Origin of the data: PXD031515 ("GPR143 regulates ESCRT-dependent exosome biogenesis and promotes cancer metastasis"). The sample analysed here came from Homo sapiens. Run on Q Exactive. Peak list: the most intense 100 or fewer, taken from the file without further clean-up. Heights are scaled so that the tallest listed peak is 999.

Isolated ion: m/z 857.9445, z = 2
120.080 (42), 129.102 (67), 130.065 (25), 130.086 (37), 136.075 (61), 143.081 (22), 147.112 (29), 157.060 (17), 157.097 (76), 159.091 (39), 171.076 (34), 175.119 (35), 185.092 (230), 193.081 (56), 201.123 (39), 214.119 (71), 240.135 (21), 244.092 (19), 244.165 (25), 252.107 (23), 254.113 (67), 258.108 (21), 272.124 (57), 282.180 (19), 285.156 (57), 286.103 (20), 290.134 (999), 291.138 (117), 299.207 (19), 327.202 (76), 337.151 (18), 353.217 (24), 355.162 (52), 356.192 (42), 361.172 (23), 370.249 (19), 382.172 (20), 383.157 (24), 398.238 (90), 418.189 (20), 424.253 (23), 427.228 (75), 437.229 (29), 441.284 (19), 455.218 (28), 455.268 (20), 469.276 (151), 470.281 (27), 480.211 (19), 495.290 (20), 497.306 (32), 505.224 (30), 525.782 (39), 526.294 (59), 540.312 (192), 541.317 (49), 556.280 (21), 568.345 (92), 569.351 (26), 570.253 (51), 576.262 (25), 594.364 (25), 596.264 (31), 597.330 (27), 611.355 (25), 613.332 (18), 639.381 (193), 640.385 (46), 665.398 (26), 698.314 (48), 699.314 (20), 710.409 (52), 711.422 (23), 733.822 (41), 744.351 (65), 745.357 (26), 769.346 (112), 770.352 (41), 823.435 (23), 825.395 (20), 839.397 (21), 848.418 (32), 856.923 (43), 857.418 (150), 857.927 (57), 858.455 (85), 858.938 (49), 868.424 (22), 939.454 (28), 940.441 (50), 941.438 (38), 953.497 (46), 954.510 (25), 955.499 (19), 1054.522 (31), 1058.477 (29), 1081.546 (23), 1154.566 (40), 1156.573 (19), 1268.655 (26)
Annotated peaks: none
Call: no peptide assigned